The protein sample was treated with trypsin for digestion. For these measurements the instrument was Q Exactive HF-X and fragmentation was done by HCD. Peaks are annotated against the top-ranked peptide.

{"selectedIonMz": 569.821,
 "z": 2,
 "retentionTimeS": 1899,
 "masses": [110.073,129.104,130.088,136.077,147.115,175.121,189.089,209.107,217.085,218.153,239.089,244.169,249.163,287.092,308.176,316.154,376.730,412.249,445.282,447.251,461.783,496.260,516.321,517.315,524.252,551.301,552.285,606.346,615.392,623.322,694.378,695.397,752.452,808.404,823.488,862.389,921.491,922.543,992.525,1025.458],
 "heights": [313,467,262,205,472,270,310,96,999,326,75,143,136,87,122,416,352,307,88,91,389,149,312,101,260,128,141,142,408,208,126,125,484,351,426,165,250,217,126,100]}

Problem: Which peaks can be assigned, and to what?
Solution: 147.115: y1, 218.153: y2, 445.282: y4, 516.321: y5, 615.392: y6, 752.452: y7, 376.730: y7(2+), 823.488: y8, 412.249: y8(2+), 461.783: y9(2+), 217.085: b2, 316.154: b3, 524.252: b5, 623.322: b6, 808.404: b8, 921.491: b9, 992.525: b10, 129.104: y1-H2O, 130.088: y1-NH3, 189.089: a2, 496.260: a5, 209.107: int(AH), 308.176: int(VAH), 110.073: Imm-H

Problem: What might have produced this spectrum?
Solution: SEVAHVANLAK - 99%

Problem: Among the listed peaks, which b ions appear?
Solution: b2, b3, b5, b6, b8, b9 and b10.

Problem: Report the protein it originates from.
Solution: Aspartyl/glutamyl-tRNA(Asn/Gln) amidotransferase subunit C (gatC, A0AB35G1W9, Leuconostoc gelidum), residues 9 to 19.